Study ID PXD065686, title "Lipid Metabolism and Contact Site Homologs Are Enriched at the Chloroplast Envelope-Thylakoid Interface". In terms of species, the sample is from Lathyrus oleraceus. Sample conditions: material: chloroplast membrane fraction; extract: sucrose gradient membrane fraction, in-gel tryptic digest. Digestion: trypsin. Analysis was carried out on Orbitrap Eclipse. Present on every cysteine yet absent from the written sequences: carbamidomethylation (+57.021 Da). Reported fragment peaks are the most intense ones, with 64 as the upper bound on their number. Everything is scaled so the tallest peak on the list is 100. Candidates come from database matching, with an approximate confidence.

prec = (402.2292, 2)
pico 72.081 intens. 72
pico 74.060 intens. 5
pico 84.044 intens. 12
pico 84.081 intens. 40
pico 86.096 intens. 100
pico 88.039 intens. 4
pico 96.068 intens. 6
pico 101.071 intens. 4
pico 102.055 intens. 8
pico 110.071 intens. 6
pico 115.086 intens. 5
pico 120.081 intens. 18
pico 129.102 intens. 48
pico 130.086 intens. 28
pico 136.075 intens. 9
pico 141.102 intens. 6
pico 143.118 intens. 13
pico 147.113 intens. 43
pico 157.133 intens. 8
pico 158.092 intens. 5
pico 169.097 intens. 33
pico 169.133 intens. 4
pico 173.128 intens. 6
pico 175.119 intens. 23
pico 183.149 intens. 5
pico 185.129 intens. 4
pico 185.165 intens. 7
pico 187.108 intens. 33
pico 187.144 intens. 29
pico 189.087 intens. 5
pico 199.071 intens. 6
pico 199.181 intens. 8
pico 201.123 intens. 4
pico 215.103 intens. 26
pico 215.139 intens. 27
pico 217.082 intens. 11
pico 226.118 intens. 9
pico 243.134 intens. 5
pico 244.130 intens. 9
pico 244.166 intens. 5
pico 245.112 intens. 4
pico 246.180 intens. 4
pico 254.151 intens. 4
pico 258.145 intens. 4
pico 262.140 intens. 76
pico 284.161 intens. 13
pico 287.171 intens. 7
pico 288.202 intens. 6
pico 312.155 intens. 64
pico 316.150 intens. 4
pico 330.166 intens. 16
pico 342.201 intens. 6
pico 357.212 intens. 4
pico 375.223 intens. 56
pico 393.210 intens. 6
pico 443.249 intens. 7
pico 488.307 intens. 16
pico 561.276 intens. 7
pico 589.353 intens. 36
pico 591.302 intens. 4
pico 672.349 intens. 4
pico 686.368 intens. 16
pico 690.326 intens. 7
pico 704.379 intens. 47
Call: VDTLIDK
P(correct): 99%
PTMs: none | Elemental formula: C35H62N8O13 | Precursor error: +0.3 ppm | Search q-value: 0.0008 | Protein: Transaldolase (KIW84_036279, A0A9D5B6T3) | Protein's organism: Pisum sativum | Neutral mass: 802.444 Da | Order not shown by the fragments: none
Labelled peaks: 72.08 (imm(V)), 74.06 (imm(T)), 84.08 (imm(K-NH3)), 86.10 (imm(L/I)), 88.04 (imm(D)), 129.10 (y1-H2O), 130.09 (y1-NH3), 147.11 (y1), 187.11 (a2), 187.14 (TL-CO internal), 189.09 (DT-CO internal), 199.07 (DT-H2O internal), 215.10 (b2), 215.14 (TL internal), 217.08 (DT internal), 244.13 (y2-H2O), 245.11 (y2-NH3), 262.14 (y2), 312.16 (DTL-H2O internal), 316.15 (b3), 330.17 (DTL internal), 342.20 (LID internal), 357.21 (y3-H2O), 375.22 (y3), 443.25 (DTLI internal), 488.31 (y4), 589.35 (y5), 686.37 (y6-H2O), 704.38 (y6)